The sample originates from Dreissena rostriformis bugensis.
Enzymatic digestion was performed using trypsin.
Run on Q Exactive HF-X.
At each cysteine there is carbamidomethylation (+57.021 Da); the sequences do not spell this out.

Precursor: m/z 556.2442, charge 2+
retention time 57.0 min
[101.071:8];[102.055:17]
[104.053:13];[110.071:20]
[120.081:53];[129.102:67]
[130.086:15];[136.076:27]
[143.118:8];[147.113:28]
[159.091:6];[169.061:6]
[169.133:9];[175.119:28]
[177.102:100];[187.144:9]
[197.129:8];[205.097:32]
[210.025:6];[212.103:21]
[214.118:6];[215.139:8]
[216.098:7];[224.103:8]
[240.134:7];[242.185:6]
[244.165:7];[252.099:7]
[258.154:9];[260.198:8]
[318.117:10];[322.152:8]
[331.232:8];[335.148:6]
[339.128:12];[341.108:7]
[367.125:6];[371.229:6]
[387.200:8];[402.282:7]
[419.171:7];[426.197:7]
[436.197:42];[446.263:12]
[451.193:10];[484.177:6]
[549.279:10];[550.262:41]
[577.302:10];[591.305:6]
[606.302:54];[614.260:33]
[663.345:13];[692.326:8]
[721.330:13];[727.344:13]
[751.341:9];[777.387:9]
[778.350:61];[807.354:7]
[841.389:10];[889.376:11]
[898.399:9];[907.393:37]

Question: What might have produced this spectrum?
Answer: GFEGDGITCR
ID confidence: 0.99

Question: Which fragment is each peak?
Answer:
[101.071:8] ?;[102.055:17] E immonium
[104.053:13] ?;[110.071:20] ?
[120.081:53] F immonium;[129.102:67] ?
[130.086:15] ?;[136.076:27] ?
[143.118:8] ?;[147.113:28] ?
[159.091:6] ?;[169.061:6] ?
[169.133:9] ?;[175.119:28] y1
[177.102:100] a2;[187.144:9] internal-IT-CO
[197.129:8] internal-IT-H2O;[205.097:32] b2
[210.025:6] ?;[212.103:21] ?
[214.118:6] ?;[215.139:8] internal-IT
[216.098:7] ?;[224.103:8] ?
[240.134:7] ?;[242.185:6] ?
[244.165:7] ?;[252.099:7] ?
[258.154:9] ?;[260.198:8] ?
[318.117:10] ?;[322.152:8] ?
[331.232:8] ?;[335.148:6] y2
[339.128:12] ?;[341.108:7] ?
[367.125:6] ?;[371.229:6] ?
[387.200:8] ?;[402.282:7] ?
[419.171:7] y3-NH3;[426.197:7] ?
[436.197:42] y3;[446.263:12] ?
[451.193:10] ?;[484.177:6] ?
[549.279:10] y4;[550.262:41] ?
[577.302:10] ?;[591.305:6] ?
[606.302:54] y5;[614.260:33] ?
[663.345:13] ?;[692.326:8] ?
[721.330:13] y6;[727.344:13] ?
[751.341:9] ?;[777.387:9] ?
[778.350:61] y7;[807.354:7] ?
[841.389:10] ?;[889.376:11] y8-H2O
[898.399:9] ?;[907.393:37] y8
Apparently also in the isolation window: DGPNIYEM(ox)R (2+), giving y2 322.152, y3 451.193, y4 614.260, y5 727.344, y6 841.389